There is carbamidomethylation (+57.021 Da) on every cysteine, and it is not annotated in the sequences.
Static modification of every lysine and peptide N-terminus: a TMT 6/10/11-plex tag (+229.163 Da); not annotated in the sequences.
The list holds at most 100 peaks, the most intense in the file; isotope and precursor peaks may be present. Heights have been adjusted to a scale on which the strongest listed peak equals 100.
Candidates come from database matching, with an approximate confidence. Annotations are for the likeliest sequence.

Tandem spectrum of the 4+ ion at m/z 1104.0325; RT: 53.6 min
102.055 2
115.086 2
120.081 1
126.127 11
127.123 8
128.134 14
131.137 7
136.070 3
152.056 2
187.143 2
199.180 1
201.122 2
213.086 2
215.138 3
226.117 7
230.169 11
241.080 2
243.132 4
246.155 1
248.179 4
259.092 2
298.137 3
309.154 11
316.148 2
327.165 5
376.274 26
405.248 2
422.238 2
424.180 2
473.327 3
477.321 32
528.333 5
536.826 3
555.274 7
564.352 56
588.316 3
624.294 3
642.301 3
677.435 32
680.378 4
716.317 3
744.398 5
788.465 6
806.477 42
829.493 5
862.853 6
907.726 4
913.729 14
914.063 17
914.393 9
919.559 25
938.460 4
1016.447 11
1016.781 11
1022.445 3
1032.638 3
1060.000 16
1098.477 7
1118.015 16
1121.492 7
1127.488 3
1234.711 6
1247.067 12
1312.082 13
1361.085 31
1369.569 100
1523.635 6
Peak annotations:
376.274: y1+ +K
477.321: y2+ +T
564.352: y3+ +S
677.435: y4+ +L
806.477: y5+ +E
919.559: y6+ +I
1032.638: y7+ +L
1234.711: y9+ +DS
536.826: b5++
680.378: b8++ +GTE
788.465: y5-H2O+
298.137: internal-IDS-H2O
309.154: internal-PQT-H2O
316.148: internal-IDS
327.165: internal-PQT
555.274: internal-PQTID
642.301: internal-PQTIDS
102.055: Imm-E
230.169: tag ion
126.127: tag reporter
127.123: tag reporter
128.134: tag reporter
131.137: tag reporter
Peptide: RKEAEGTEEGGEEEDDEEM(+15.99)DPQTIDSLIELSTK
Probability correct: 0.90
Close rivals: none
Bond coverage: 10 of 32
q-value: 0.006
From protein: Neurosecretory protein VGF (VGF, O15240)
Residues: 429-461
Protein's organism: Homo sapiens
Stretches of unproven order: R1-E5, G6-E8, E9-I24, D25-S26

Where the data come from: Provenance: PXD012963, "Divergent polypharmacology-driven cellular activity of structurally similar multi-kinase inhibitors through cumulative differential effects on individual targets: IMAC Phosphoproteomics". Taxon: Homo sapiens. The sample: strain: NCI-H1155; material: cells; health: lung cancer cell line; dose: 1 µM; time: 3 h; extract: IMAC phosphopeptide enrichment; tmt channels: DMSO vehicle, foretinib, cabozantinib (duplicates each). The sample was digested using trypsin. The measurements were made on Q Exactive.